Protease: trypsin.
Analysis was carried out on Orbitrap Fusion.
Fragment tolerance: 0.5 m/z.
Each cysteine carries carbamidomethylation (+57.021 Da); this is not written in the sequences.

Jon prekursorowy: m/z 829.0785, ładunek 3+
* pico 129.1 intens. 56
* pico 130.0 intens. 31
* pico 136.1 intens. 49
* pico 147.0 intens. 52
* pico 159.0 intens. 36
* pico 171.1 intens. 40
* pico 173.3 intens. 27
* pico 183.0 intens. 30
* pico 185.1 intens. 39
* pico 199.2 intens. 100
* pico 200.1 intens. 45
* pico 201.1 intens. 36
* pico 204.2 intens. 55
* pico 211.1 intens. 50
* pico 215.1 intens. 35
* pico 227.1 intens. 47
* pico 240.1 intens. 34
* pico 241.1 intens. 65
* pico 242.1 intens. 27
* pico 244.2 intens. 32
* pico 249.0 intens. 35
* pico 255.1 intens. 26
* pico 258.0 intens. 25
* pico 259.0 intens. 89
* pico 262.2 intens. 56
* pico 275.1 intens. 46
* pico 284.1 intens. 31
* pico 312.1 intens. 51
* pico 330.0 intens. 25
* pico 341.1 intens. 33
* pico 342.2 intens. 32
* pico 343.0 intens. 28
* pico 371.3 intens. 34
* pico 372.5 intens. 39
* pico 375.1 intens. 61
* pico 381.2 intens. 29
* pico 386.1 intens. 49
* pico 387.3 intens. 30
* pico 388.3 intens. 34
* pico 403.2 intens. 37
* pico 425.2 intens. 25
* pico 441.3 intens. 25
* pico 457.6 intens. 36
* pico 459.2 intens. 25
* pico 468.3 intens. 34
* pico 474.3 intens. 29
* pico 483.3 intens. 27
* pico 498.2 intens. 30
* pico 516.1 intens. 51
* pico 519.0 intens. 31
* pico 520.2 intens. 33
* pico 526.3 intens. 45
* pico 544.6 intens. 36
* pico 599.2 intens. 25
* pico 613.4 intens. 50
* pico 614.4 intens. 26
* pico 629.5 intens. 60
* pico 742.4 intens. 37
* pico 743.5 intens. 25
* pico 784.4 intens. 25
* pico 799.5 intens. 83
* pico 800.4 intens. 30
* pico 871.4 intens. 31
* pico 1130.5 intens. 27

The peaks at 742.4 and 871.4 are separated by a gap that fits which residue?
Measured gap 129.0 versus residue mass 129.0: a match to glutamate (E).

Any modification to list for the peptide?
No modifications to list.

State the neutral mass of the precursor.
Neutral mass: 2484.214 Da; formula: (m/z − 1.00728) × 3.

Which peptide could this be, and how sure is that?
QELLEEEEEEAEEVGLLLQAGK 0.99

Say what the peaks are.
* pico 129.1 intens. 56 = y1-H2O
* pico 130.0 intens. 31 = unknown
* pico 136.1 intens. 49 = unknown
* pico 147.0 intens. 52 = y1
* pico 159.0 intens. 36 = unknown
* pico 171.1 intens. 40 = unknown
* pico 173.3 intens. 27 = unknown
* pico 183.0 intens. 30 = unknown
* pico 185.1 intens. 39 = unknown
* pico 199.2 intens. 100 = unknown
* pico 200.1 intens. 45 = unknown
* pico 201.1 intens. 36 = unknown
* pico 204.2 intens. 55 = y2
* pico 211.1 intens. 50 = unknown
* pico 215.1 intens. 35 = unknown
* pico 227.1 intens. 47 = unknown
* pico 240.1 intens. 34 = b2-H2O
* pico 241.1 intens. 65 = unknown
* pico 242.1 intens. 27 = unknown
* pico 244.2 intens. 32 = unknown
* pico 249.0 intens. 35 = unknown
* pico 255.1 intens. 26 = unknown
* pico 258.0 intens. 25 = b2
* pico 259.0 intens. 89 = unknown
* pico 262.2 intens. 56 = unknown
* pico 275.1 intens. 46 = y3
* pico 284.1 intens. 31 = unknown
* pico 312.1 intens. 51 = unknown
* pico 330.0 intens. 25 = unknown
* pico 341.1 intens. 33 = unknown
* pico 342.2 intens. 32 = unknown
* pico 343.0 intens. 28 = unknown
* pico 371.3 intens. 34 = b3
* pico 372.5 intens. 39 = unknown
* pico 375.1 intens. 61 = unknown
* pico 381.2 intens. 29 = unknown
* pico 386.1 intens. 49 = unknown
* pico 387.3 intens. 30 = unknown
* pico 388.3 intens. 34 = unknown
* pico 403.2 intens. 37 = y4
* pico 425.2 intens. 25 = unknown
* pico 441.3 intens. 25 = unknown
* pico 457.6 intens. 36 = unknown
* pico 459.2 intens. 25 = unknown
* pico 468.3 intens. 34 = unknown
* pico 474.3 intens. 29 = unknown
* pico 483.3 intens. 27 = unknown
* pico 498.2 intens. 30 = unknown
* pico 516.1 intens. 51 = unknown
* pico 519.0 intens. 31 = unknown
* pico 520.2 intens. 33 = unknown
* pico 526.3 intens. 45 = unknown
* pico 544.6 intens. 36 = unknown
* pico 599.2 intens. 25 = unknown
* pico 613.4 intens. 50 = b5
* pico 614.4 intens. 26 = unknown
* pico 629.5 intens. 60 = y6
* pico 742.4 intens. 37 = b6
* pico 743.5 intens. 25 = unknown
* pico 784.4 intens. 25 = unknown
* pico 799.5 intens. 83 = y8
* pico 800.4 intens. 30 = y8+i
* pico 871.4 intens. 31 = b7
* pico 1130.5 intens. 27 = unknown

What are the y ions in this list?
y1, y2, y3, y4, y6 and y8.

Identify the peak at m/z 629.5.
Assignment for m/z 629.5: y6, i.e. the last 6 residues (LLQAGK), charge 1+.

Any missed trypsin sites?
Count: 0.